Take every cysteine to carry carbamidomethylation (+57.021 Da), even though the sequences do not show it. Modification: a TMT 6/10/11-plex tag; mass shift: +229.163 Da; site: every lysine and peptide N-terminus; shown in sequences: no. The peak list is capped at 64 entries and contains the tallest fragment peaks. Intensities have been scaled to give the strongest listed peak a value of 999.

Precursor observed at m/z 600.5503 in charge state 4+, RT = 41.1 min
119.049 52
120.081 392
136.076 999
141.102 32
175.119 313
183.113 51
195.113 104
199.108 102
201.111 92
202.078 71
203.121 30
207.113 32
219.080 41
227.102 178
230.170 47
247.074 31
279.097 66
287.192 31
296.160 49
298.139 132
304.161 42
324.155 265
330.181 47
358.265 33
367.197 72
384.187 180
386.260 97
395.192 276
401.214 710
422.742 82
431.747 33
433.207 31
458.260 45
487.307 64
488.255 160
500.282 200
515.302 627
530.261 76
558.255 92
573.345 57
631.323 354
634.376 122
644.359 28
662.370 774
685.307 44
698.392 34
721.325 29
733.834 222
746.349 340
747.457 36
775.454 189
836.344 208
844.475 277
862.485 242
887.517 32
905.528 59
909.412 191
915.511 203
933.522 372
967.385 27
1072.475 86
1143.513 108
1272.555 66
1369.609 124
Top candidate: GVEFLSAPPEAYYDMVPER - 99%
PTMs: only the fixed ones; Chemical formula: C107[13C]4H164N23[15N]O33S; Calculated mass: 2398.1718 Da; Order not fixed by the main ion series: none
Interpreted peaks:
* 120.081 = Imm-F
* 136.076 = Imm-Y
* 175.119 = y1
* 195.113 = PP internal
* 199.108 = PE-CO internal
* 201.111 = y3^2
* 219.080 = DM-CO internal
* 227.102 = PE internal
* 230.170 = cleaved tag
* 247.074 = DM internal
* 279.097 = YD internal
* 287.192 = b1
* 298.139 = PEA internal
* 304.161 = y2
* 324.155 = PPE internal
* 358.265 = a2
* 384.187 = y3-NH3
* 386.260 = b2
* 395.192 = APPE internal
* 401.214 = y3
* 487.307 = a3
* 500.282 = y4
* 515.302 = b3
* 558.255 = PPEAY internal
* 631.323 = y5
* 634.376 = a4
* 644.359 = b4-H2O
* 662.370 = b4
* 685.307 = y11^2
* 733.834 = y12^2
* 746.349 = y6
* 747.457 = a5
* 775.454 = b5
* 844.475 = b6-H2O
* 862.485 = b6
* 905.528 = a7
* 909.412 = y7
* 915.511 = b7-H2O
* 933.522 = b7
* 1072.475 = y8
* 1143.513 = y9
* 1272.555 = y10
* 1369.609 = y11

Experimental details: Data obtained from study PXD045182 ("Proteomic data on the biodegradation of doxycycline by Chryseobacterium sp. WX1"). Organism of origin: Chryseobacterium sp. P567. Sample conditions: strain: WX1; material: cells; time: 24 h; medium: doxycycline degradation medium. Protein cleavage by trypsin. Spectra were acquired by HCD fragmentation; the instrument was Orbitrap Exploris 480.